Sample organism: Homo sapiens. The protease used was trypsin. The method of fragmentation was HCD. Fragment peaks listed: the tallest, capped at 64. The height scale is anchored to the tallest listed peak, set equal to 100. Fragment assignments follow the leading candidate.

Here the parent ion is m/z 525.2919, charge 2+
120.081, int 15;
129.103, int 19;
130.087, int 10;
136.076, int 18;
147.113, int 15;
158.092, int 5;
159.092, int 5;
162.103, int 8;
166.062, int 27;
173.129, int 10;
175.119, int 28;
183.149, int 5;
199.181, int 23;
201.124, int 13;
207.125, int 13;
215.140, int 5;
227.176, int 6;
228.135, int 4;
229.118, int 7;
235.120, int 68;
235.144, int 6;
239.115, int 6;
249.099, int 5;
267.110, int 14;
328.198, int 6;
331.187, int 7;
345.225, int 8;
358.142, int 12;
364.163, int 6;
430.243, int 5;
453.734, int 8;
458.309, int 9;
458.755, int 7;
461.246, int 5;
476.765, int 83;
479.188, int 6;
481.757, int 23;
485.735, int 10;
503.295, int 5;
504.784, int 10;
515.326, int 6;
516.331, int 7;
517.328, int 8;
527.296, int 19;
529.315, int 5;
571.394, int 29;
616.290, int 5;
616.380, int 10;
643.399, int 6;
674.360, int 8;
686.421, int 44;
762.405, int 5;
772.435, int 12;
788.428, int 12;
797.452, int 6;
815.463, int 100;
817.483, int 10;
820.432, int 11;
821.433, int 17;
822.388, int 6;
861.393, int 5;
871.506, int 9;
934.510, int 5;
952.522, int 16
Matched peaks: 175.119 (y(1)), 345.225 (y(3)), 458.309 (y(4)), 571.394 (y(5)), 686.421 (y(6)), 815.463 (y(7)), 952.522 (y(8)), 476.765 (y(8)^2+), 235.120 (b(2)), 364.163 (b(3)), 479.188 (b(4)), 158.092 (y(1)-NH3), 328.198 (y(3)-NH3), 797.452 (y(7)-H2O), 934.510 (y(8)-H2O), 207.125 (a(2)), 199.181 (internal II-CO), 201.124 (internal DI-CO), 227.176 (internal II), 229.118 (internal DI), 239.115 (internal HE-CO), 249.099 (internal HE-H2O), 267.110 (internal HE)
Call: PHEDIIGIR
Confidence: 99%
Competing matches: none
Mods: none
Calculated monoisotopic mass: 1048.5665 Da
Mass error: +2.6 ppm
Matched intensity: 56%
Backbone bonds with an ion: 7 of 8
Protein: Phosphatidylinositide phosphatase SAC2 (INPP5F, Q9Y2H2)
Residues: 755-763
Organism: Homo sapiens
Residues the ladder does not order: G7-I8